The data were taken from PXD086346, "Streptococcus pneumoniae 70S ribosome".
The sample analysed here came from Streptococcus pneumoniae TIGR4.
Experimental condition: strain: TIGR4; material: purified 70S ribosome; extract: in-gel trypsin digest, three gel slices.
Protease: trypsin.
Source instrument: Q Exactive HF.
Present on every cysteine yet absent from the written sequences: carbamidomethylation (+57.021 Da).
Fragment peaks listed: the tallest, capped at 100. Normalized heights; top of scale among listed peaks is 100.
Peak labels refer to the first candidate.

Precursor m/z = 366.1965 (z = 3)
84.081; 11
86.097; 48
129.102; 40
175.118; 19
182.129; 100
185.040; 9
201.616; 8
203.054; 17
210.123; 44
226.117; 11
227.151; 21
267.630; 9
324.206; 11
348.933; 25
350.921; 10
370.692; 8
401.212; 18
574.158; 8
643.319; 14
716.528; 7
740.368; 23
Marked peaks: imm L/I at 86.097 | y7 at 740.368 | y1 at 175.118 | y3 at 401.212 | y6 at 643.319 | internal PGA at 226.117 | imm K-NH3 at 84.081 | y7^2 at 370.692
Assignment: IDKPGANPER (prob. 0.90)
PTMs: none | Mass error: +0.4 ppm | Share of listed intensity explained: 33% | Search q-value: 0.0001 | Protein match: Translation initiation factor IF-2 (infB, Q97S57) | Residues: 571-580 | Taxon: Streptococcus pneumoniae